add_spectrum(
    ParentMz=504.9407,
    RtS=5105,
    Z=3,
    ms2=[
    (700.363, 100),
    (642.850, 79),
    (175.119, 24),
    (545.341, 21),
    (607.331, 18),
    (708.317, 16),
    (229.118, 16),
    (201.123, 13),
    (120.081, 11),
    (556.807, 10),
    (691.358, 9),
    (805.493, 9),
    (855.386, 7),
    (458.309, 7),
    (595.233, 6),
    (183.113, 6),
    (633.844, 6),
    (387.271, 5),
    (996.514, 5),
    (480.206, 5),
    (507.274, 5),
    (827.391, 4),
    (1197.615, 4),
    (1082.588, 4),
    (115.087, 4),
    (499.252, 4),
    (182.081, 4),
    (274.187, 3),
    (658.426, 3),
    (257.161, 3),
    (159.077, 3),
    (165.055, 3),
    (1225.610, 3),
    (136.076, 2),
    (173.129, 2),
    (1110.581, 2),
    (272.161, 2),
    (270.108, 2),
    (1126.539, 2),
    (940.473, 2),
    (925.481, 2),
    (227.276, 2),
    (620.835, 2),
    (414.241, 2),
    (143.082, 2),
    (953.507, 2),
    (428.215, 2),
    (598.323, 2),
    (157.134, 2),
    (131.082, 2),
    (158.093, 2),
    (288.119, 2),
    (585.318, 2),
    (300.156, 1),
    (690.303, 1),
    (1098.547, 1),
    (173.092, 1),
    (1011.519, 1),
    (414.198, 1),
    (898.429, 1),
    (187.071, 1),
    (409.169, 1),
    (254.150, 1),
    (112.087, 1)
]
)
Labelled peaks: 175.119 (y1), 274.187 (y2), 387.271 (y3), 458.309 (y4), 545.341 (y5), 658.426 (y6), 805.493 (y7), 507.274 (y9++), 556.807 (y10++), 607.331 (y11++), 642.850 (y12++), 700.363 (y13++), 229.118 (b2), 300.156 (b3), 708.317 (b7), 855.386 (b8), 1126.539 (b11), 158.093 (y1-NH3), 257.161 (y2-NH3), 925.481 (y8-NH3), 996.514 (y9-NH3), 598.323 (y11-H2O++), 633.844 (y12-H2O++), 691.358 (y13-H2O++), 690.303 (b7-H2O), 201.123 (a2), 272.161 (a3), 827.391 (a8), 1098.547 (a11), 131.082 (internal SA-CO), 159.077 (internal SA), 173.092 (internal AT), 187.071 (internal DA), 270.108 (internal DAT-H2O), 288.119 (internal DAT), 409.169 (internal TVAD(na)), 112.087 (imm. R-NH3), 120.081 (imm. F)
Leading candidate: IDATVADFLSALVR with a sodium ion in place of a proton (+21.982 Da); the site is not settled (good, 90%)
Observed mass: 1511.800 Da

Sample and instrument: Peptides were produced with trypsin as the protease. The spectra were recorded with HCD fragmentation.